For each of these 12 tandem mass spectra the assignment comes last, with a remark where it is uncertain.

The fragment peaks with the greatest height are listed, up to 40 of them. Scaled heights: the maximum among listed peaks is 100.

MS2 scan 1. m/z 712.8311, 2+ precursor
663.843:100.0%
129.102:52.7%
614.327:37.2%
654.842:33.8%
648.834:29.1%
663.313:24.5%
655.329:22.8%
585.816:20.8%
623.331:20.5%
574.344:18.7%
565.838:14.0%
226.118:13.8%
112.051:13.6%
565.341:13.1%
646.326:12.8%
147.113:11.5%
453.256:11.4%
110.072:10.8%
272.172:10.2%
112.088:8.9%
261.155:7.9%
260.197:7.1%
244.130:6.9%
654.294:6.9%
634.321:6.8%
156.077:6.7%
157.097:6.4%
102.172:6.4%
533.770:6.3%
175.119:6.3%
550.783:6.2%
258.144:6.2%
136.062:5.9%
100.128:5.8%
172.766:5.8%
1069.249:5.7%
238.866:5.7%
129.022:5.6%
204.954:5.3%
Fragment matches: -
Best hit: not identified

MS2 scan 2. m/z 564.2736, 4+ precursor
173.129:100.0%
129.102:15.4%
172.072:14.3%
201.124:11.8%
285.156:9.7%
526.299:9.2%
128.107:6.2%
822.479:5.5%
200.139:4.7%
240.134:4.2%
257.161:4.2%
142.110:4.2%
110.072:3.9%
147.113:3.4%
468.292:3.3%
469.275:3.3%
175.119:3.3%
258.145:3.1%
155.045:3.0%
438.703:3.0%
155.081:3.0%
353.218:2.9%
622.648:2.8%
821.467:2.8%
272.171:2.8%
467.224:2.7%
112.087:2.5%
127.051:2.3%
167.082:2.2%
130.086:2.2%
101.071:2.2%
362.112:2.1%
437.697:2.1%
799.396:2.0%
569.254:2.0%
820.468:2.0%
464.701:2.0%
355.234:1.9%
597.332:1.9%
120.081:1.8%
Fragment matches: -
Best hit: no reliable match

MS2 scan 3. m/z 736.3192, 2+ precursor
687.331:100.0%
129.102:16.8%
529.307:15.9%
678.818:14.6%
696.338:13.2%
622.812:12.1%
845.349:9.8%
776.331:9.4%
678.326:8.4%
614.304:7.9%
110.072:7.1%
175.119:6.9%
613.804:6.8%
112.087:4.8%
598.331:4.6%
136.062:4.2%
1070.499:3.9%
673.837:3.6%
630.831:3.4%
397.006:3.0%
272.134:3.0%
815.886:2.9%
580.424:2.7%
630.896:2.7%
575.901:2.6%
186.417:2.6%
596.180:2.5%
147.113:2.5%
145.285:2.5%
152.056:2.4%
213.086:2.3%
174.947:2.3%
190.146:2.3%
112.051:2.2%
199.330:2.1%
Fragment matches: -
Best hit: unassigned

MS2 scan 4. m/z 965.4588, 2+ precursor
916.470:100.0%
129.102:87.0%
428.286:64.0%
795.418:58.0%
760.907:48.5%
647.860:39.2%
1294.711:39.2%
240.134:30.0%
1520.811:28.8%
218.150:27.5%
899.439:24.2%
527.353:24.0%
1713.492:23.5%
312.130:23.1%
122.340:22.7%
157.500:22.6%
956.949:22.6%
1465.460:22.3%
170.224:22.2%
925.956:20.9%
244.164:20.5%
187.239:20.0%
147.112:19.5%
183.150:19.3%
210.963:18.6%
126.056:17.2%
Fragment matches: -
Best hit: not identified

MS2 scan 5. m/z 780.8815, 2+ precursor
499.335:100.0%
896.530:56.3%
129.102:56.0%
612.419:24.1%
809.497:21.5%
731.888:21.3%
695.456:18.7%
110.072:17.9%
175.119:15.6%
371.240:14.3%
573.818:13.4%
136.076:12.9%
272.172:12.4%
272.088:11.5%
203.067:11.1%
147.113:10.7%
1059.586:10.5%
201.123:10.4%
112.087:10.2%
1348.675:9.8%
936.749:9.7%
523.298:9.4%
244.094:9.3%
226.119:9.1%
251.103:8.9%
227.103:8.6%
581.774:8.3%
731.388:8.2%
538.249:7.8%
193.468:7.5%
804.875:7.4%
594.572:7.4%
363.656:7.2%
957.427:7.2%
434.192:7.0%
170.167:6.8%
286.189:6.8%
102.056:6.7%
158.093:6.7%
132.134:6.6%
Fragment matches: -
Best hit: none found

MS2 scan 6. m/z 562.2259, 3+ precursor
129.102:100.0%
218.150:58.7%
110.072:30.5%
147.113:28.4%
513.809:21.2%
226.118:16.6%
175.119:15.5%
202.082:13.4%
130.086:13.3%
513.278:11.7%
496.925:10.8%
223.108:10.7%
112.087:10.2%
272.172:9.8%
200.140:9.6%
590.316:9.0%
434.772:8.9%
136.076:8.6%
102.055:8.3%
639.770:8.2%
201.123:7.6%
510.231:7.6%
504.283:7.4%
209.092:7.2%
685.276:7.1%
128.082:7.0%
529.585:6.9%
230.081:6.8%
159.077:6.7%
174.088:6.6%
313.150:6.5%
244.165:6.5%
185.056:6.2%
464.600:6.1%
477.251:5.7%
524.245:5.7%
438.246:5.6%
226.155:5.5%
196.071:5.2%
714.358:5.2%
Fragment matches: -
Best hit: no confident match

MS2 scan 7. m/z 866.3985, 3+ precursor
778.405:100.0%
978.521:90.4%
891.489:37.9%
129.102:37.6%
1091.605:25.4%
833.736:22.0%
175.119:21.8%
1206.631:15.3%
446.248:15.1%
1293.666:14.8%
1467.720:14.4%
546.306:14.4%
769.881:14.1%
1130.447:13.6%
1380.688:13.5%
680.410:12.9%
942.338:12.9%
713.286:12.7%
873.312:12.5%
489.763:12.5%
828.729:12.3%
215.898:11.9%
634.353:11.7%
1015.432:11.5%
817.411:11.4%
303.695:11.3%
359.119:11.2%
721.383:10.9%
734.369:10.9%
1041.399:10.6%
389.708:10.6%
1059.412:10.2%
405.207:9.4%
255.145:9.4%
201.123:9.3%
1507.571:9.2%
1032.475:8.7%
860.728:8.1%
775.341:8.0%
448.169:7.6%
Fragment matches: 175.12 y1 +R, 405.21 y3 +TE, 634.35 y5 +TK, 721.38 y6 +S, 778.41 y7 +G, 389.71 y7^2, 891.49 y8 +L, 446.25 y8^2, 978.52 y9 +S, 489.76 y9^2, 1091.61 y10 +I, 546.31 y10^2, 1206.63 y11 +D, 1293.67 y12 +S, 1380.69 y13 +S, 1467.72 y14 +S, 734.37 y14^2, 769.88 y15^2 +A, 713.29 b7, 873.31 b8 +C(+57.02), 1059.41 b10 +SV, 1130.45 b11 +A, 255.15 b3-H3PO4, 775.34 b8-H3PO4, 942.34 b9-H2O, 1041.40 b10-H2O, 1032.48 b11-H3PO4, 833.74 p-H3PO4^3, 860.73 p-NH3^3, 201.12 internal IS
Best hit: KGS(+79.97)SSSVC(+57.02)SVASSSDISLGSTKTER
Reliability: 35%
Other candidates: KGSSS(+79.97)SVC(+57.02)SVASSSDISLGSTKTER, 25%; KGSS(+79.97)SSVC(+57.02)SVASSSDISLGSTKTER, 25%; KGSSSS(+79.97)VC(+57.02)SVASSSDISLGSTKTER, 15%
The doubt is over which residue is modified.
Protein: E3 ubiquitin-protein ligase HECTD1 (HECTD1, Q9ULT8); Location: 1382-1406

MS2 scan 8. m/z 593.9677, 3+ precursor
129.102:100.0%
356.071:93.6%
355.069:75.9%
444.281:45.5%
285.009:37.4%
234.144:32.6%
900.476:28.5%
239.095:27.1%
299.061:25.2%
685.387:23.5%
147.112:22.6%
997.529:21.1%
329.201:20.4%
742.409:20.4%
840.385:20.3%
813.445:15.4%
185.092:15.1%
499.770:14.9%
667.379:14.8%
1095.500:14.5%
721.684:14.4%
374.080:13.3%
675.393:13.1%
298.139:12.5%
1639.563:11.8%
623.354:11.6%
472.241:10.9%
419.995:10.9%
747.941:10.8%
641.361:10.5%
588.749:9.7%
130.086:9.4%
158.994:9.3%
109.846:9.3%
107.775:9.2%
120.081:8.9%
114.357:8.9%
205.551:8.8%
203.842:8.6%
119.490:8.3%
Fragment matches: 147.11 y1 +K, 234.14 y2 +S, 444.28 y4 +PI, 840.39 y7 +TQS(+79.97), 1095.50 y10 +PSA, 685.39 b6, 129.10 y1-H2O, 130.09 y1-NH3, 641.36 y6-H3PO4, 742.41 y7-H3PO4, 813.45 y8-H3PO4, 900.48 y9-H3PO4, 997.53 y10-H3PO4, 298.14 b3-NH3, 667.38 b6-H2O
Best hit: KDAKEIPSATQS(+79.97)PISK
Reliability: 95%
Molecular formula: C73H127N20O29P; Theoretical neutral mass: 1778.8815 Da; Precursor mass error: -0.2 ppm; Protein: Myb-binding protein 1A (MYBBP1A, Q9BQG0); Location: 1152-1167; Stretches of unproven order: K1-I6, P7-A9, T10-S12, P13-I14

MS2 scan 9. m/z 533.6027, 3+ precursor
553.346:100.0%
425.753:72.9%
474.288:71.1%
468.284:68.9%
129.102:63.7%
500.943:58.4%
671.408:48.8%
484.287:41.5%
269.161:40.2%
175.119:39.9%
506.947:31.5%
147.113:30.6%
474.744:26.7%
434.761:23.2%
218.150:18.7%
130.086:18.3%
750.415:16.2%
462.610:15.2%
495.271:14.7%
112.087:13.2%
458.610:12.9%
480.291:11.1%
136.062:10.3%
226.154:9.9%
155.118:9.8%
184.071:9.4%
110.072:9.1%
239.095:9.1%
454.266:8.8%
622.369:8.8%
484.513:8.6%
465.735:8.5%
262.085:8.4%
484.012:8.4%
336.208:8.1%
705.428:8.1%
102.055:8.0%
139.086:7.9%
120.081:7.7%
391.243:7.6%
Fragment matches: -
Best hit: no peptide assigned

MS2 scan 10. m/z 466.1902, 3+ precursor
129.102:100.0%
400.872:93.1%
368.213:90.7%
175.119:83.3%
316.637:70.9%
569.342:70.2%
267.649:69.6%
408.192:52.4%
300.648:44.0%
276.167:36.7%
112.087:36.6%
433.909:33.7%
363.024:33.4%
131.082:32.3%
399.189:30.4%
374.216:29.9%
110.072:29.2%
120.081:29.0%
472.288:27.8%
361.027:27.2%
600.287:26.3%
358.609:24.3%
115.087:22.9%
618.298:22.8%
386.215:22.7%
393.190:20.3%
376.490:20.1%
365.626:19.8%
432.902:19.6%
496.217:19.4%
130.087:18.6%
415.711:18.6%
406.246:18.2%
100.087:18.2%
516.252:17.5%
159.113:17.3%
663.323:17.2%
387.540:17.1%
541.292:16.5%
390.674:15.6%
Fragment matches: -
Best hit: not identified

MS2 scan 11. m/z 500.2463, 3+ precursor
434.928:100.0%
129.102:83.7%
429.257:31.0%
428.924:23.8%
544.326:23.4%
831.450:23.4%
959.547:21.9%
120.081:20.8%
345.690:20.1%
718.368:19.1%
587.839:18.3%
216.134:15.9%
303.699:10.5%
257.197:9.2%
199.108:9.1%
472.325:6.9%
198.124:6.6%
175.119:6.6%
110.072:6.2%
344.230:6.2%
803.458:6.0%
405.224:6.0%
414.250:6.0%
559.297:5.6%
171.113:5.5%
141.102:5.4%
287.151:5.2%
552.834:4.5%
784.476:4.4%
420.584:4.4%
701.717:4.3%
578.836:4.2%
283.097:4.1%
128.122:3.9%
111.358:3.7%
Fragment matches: 405.22 b3 +FRT, 129.10 y1-H2O, 216.13 y2-H3PO4, 344.23 y3-H3PO4, 472.33 y4-H3PO4, 287.15 b2-NH3, 718.37 b6-H3PO4, 831.45 b7-H3PO4, 959.55 b8-H3PO4, 544.33 b9-H3PO4^2, 120.08 imm(F)
Best hit: FRTPS(+79.97)FLKKS(+79.97)K
Reliability: 85%
Other candidates: FRT(+79.97)PSFLKKS(+79.97)K, 15%
The doubt is over which residue is modified.
Molecular formula: C63H105N17O21P2; Theoretical neutral mass: 1497.7146 Da; Precursor mass error: +1.6 ppm; Stretches of unproven order: F1-T3, P4-K11

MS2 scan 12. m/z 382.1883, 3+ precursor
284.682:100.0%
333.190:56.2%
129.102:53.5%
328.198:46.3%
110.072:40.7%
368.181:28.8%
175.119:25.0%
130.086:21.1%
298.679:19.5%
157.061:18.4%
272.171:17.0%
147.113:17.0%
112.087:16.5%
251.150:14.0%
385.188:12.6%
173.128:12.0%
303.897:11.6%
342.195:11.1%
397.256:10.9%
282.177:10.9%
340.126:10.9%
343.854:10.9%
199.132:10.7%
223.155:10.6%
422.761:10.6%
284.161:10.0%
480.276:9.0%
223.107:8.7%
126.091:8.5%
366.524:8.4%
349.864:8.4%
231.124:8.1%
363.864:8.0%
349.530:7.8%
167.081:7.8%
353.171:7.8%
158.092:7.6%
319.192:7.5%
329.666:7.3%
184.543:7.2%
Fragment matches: -
Best hit: unassigned

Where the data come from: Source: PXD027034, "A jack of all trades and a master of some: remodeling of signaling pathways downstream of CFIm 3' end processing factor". Origin (species): Homo sapiens. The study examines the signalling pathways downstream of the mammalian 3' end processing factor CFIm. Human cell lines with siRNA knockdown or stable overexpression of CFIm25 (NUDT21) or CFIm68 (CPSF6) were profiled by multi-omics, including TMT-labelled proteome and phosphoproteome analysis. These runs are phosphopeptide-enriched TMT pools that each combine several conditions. For these measurements the instrument was Q Exactive HF.